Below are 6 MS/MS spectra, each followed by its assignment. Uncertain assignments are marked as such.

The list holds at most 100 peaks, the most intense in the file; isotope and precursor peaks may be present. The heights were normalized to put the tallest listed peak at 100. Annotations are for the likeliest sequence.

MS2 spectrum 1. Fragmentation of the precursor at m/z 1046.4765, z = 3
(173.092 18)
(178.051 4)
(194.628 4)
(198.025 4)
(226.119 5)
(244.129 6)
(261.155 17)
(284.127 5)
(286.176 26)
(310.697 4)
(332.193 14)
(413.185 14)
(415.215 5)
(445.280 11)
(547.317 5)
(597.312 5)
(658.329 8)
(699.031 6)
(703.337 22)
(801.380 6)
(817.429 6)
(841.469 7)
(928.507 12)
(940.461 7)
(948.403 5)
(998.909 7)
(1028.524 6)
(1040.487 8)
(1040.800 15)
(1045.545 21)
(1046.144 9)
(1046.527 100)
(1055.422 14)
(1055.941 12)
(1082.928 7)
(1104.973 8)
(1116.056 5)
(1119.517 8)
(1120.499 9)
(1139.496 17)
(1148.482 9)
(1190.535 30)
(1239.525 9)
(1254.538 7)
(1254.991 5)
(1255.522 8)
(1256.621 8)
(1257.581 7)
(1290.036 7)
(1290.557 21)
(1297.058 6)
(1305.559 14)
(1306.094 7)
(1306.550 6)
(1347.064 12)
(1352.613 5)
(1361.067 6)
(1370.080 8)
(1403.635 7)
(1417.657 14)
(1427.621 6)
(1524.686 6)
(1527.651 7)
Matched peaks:
- y2 +NK, 261.155
- y3 +A, 332.193
- y4 +I, 445.280
- y8, 841.469
- y9 +S, 928.507
- y23++, 1305.559
- y24++ +E, 1370.080
- b2 +TA, 173.092
- b3 +L, 286.176
- b18++, 1055.941
- b22++, 1254.991
- b23++ +A, 1290.557
- b24++ +L, 1347.064
- b25++ +I, 1403.635
- y2-NH3, 244.129
- y23-NH3++, 1297.058
- y24-H2O++, 1361.067
- b6-H2O, 597.312
- b11-H2O, 1239.525
- prec-H2O+++, 1040.487
- prec-NH3+++, 1040.800
Rank 1: TALLESDEHTC[Carbamidomethyl]PTC[Carbamidomethyl]HQN[Deamidated]DVSPDALIANK - tentative, 45%; alternatively TALLESDEHTC[Carbamidomethyl]PTC[Carbamidomethyl]HQ[Deamidated]NDVSPDALIANK - speculative, 25%; alternatively TALLESDEHTC[Carbamidomethyl]PTC[Carbamidomethyl]HQNDVSPDALIANK selected as M+1 - speculative, 10%; alternatively something unlisted - speculative, 20%

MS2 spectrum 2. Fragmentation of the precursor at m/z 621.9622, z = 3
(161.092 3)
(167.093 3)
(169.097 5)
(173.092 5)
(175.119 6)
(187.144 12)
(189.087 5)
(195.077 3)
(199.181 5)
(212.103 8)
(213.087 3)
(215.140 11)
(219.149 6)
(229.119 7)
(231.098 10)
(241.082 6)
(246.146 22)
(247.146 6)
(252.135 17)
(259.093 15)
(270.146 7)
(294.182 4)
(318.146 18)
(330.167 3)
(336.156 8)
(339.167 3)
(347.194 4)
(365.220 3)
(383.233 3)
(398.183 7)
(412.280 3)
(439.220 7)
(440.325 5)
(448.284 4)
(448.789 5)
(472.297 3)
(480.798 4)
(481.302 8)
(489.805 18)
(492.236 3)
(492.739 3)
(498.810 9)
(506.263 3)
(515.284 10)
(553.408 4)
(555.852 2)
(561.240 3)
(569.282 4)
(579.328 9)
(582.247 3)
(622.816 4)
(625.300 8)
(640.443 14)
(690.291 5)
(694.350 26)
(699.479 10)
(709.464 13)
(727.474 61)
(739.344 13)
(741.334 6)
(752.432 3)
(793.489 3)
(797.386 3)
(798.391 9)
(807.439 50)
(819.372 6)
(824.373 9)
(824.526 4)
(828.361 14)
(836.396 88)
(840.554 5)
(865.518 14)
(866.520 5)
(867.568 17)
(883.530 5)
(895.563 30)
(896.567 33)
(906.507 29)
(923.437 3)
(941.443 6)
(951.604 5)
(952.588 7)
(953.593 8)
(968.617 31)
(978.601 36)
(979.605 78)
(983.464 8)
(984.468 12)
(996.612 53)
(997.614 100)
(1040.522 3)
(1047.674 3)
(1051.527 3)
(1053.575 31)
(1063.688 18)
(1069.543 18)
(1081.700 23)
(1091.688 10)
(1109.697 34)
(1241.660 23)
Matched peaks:
- y1 +R, 175.119
- y4 +HEQ, 569.282
- y6 +GD, 741.334
- y7 +S, 828.361
- y8 +L, 941.443
- y9 +V, 1040.522
- b4, 582.247
- b6 +LE, 824.373
- b7 +V, 923.437
- b5-H2O++, 339.167
- b14-H2O++, 836.396
- a1, 167.093
Rank 1: H[Carbamidomethyl]SWNLEVLSGDHEQR - speculative, 20%; alternatively [Carbamidomethyl]-HSWNLEVLSGDHEQR - speculative, 10%; alternatively something unlisted - fair, 70%

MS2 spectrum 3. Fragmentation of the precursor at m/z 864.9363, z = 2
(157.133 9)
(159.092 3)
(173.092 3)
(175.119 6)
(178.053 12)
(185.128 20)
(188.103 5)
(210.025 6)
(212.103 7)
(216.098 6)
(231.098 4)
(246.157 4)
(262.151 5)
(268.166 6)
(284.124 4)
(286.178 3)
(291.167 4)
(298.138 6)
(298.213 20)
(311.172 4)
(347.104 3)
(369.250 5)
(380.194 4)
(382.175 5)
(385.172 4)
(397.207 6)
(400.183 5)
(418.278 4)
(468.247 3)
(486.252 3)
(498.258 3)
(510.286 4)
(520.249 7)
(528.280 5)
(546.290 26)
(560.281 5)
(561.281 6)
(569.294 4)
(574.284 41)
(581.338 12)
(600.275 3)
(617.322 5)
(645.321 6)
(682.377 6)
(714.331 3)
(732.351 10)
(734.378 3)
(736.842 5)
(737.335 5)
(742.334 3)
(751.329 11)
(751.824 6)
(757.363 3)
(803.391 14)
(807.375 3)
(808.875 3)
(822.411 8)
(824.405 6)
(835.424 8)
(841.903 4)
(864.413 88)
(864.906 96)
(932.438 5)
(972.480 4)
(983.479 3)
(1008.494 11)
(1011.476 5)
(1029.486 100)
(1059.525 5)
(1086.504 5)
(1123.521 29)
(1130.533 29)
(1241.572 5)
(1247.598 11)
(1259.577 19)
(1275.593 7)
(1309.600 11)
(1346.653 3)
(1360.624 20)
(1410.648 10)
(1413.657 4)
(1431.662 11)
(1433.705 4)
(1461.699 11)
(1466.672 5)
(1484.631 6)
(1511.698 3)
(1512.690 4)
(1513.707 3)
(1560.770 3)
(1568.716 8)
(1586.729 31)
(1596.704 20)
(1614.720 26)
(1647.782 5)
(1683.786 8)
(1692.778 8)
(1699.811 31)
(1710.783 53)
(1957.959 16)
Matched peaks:
- y3 +SGK, 291.167
- y6 +PGT[Formyl], 574.284
- y7 +A, 645.321
- y8 +S, 732.351
- y9 +A, 803.391
- y10 +E, 932.438
- y11 +P, 1029.486
- y12 +T, 1130.533
- y13 +E, 1259.577
- y14 +T, 1360.624
- y15 +A, 1431.662
- b2 +AL, 185.128
- b3 +L, 298.213
- b4 +A, 369.250
- y11-H2O, 1011.476
- y13-H2O, 1241.572
- y15-H2O, 1413.657
- b7-H2O, 682.377
- a2, 157.133
- LAT-H2O internal, 268.166
- PGT[Formyl] internal, 284.124
- LAT internal, 286.178
- PEA internal, 298.138
- PEAS internal, 385.172
Rank 1: ALLATETPEASAPGT[Formyl]SGK - tentative, 40%; alternatively ALLATETPEAS[Formyl]APGTSGK - tentative, 40%; alternatively something unlisted - speculative, 20%

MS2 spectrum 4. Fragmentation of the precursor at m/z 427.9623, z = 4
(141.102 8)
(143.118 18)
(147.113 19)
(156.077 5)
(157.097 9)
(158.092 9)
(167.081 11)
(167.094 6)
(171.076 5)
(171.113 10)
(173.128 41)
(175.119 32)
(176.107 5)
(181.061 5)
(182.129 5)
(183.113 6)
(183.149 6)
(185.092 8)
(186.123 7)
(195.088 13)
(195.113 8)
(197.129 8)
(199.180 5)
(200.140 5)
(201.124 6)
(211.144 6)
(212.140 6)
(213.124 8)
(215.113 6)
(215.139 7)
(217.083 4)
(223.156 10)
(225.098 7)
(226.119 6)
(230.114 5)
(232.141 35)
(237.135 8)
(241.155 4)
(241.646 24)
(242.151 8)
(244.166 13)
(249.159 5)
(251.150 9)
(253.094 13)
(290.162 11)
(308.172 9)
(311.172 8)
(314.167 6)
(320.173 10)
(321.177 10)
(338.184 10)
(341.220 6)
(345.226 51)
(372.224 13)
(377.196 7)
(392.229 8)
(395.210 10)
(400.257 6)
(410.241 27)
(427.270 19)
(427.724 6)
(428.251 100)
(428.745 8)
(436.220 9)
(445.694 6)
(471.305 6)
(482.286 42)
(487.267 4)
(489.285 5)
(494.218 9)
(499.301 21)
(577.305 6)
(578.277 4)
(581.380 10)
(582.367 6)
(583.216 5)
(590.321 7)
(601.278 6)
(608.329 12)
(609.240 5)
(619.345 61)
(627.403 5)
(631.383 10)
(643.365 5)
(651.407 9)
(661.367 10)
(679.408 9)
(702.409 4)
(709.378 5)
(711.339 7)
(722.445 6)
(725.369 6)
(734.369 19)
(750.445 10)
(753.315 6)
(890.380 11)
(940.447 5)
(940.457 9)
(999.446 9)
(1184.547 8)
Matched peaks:
- y1 +R, 175.119
- y2 +G, 232.141
- y3 +I, 345.226
- y4 +H, 482.286
- y4++, 241.646
- y5 +H, 619.345
- y6 +D, 734.369
- y7++ +H, 436.220
- y10++ +SQS[Formyl], 601.278
- b2 +SL, 201.124
- b3 +H, 338.184
- y1-NH3, 158.092
- y2-NH3, 215.113
- b2-H2O, 183.113
- b3-H2O, 320.173
- b4-H2O, 377.196
- a2, 173.128
- LHG internal, 308.172
Rank 1: SLHGLSQS[Formyl]HDHHIGR - tentative, 60%; alternatively SLHGLS[Formyl]QSHDHHIGR - speculative, 30%; alternatively something unlisted - speculative, 10%

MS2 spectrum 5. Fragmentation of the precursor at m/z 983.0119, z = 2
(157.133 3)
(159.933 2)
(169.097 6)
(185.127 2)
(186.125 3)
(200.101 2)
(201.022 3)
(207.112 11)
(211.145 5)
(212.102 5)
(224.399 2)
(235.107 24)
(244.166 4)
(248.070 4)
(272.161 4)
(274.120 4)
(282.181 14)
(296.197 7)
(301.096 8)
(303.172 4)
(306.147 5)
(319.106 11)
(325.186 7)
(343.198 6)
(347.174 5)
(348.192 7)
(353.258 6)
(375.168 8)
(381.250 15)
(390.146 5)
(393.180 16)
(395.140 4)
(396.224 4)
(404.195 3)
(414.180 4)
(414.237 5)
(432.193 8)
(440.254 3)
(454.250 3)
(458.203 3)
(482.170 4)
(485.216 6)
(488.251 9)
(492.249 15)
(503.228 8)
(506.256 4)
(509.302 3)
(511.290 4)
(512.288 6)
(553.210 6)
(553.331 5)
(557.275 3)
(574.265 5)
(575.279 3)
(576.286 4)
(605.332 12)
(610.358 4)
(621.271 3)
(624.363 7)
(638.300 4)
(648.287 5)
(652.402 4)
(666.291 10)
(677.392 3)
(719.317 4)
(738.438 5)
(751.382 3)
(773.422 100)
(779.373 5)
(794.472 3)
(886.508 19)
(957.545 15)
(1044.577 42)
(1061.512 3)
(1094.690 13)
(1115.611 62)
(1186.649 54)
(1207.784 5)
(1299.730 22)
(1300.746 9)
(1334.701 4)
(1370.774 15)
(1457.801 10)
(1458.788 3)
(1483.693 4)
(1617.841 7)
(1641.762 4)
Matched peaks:
- y3 +MS[Formyl]K, 393.180
- y4 +V, 492.249
- y5 +L, 605.332
- y7 +PA, 773.422
- y8 +L, 886.508
- y9 +A, 957.545
- y10 +S, 1044.577
- y11 +A, 1115.611
- y12 +A, 1186.649
- y13 +L, 1299.730
- y14 +A, 1370.774
- y15 +S, 1457.801
- y16 +C[Carbamidomethyl], 1617.841
- b2 +YA, 235.107
- b3 +I, 348.192
- b6 +C[Carbamidomethyl]SA, 666.291
- b7 +L, 779.373
- y3-H2O, 375.168
- b6-H2O, 648.287
- b11-H2O, 1061.512
- a2, 207.112
- a6, 638.300
- a7, 751.382
- AI-CO internal, 157.133
- PA internal, 169.097
- AI internal, 185.127
- LP internal, 211.145
- C[Carbamidomethyl]S internal, 248.070
- SAL internal, 272.161
- IC[Carbamidomethyl] internal, 274.120
- ALP internal, 282.181
- C[Carbamidomethyl]SA-H2O internal, 301.096
- C[Carbamidomethyl]SA internal, 319.106
- SALA internal, 343.198
- PALV internal, 381.250
- AIC[Carbamidomethyl]S internal, 432.193
- PALVM internal, 512.288
Rank 1: YAIC[Carbamidomethyl]SALAASALPALVMS[Formyl]K - good, 85%; alternatively something unlisted - speculative, 15%

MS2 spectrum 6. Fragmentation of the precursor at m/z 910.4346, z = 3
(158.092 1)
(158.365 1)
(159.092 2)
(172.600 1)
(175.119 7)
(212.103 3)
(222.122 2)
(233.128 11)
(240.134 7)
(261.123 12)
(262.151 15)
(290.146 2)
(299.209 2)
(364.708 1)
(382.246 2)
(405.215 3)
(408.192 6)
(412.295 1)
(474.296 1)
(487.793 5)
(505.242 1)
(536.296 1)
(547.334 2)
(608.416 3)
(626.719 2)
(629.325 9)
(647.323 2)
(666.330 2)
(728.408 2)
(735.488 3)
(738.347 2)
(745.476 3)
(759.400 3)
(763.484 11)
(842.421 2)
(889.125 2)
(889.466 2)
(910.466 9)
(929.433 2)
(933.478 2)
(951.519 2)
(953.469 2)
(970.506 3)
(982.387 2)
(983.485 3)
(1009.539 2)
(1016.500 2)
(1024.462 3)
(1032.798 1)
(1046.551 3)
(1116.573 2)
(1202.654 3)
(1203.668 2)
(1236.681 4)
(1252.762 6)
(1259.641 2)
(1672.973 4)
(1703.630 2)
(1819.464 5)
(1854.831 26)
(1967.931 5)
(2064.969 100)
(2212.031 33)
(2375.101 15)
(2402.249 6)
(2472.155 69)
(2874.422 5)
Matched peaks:
- y1 +R, 175.119
- y2 +D, 290.146
- y5 +PLE, 629.325
- y8 +QNV, 970.506
- y15, 1854.831
- y16 +I, 1967.931
- y17 +P, 2064.969
- y18 +F, 2212.031
- y19 +Y, 2375.101
- y20 +P, 2472.155
- y1-NH3, 158.092
- y8-NH3, 953.469
- y17-NH3++, 1024.462
- b2-H2O, 240.134
- b5-H2O, 647.323
- PY-CO internal, 233.128
- PY internal, 261.123
- PYF internal, 408.192
- PYFP internal, 505.242
Rank 1: EKPYFPIPEDC[Carbamidomethyl]TFIQNVPLEDR with a sodium ion in place of a proton (+21.982 Da) (unlocalised) - good, 90%

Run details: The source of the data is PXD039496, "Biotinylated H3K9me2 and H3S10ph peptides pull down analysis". Biological source: Mus musculus. The protease here was trypsin. The mass spectrometer was Orbitrap Fusion Lumos. Note that fragments of known charge are reported as if singly charged.